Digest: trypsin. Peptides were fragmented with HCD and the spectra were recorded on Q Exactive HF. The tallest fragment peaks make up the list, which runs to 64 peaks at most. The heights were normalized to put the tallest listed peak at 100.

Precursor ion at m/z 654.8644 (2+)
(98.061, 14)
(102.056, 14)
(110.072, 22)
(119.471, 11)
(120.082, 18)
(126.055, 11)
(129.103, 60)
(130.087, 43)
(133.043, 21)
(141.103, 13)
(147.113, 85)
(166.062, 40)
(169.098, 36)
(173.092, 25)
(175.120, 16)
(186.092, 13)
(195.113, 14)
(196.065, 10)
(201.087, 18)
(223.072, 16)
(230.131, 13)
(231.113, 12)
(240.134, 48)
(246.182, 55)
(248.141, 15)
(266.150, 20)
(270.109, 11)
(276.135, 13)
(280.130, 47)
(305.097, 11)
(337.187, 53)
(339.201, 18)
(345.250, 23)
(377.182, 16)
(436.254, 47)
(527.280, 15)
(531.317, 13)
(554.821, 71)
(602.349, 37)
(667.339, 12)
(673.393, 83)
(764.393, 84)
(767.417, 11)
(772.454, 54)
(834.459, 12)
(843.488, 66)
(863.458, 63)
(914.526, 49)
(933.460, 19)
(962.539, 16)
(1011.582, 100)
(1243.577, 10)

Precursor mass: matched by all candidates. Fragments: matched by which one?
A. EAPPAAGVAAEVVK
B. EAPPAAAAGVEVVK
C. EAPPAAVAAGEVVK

Choice C, EAPPAAVAAGEVVK. Number of matched b and y ions: 10 for A, 9 for B and 12 for C.

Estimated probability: 0.99
Explained peaks: [(1011.582, "y11"), (147.113, "y1"), (673.393, "y7"), (554.821, "y12^2"), (843.488, "y9"), (129.103, "y1-H2O"), (246.182, "y2"), (772.454, "y8"), (337.187, "int. APPA"), (914.526, "y10"), (240.134, "int. PAA"), (436.254, "int. PPAAV"), (280.130, "b3-H2O"), (130.087, "y1-NH3"), (602.349, "y6"), (169.098, "int. AP"), (173.092, "a2"), (345.250, "y3"), (266.150, "int. APP"), (339.201, "int. PAAV"), (201.087, "b2"), (377.182, "b4-H2O"), (195.113, "int. PP"), (102.056, "a1"), (531.317, "y5"), (141.103, "int. AP-CO")]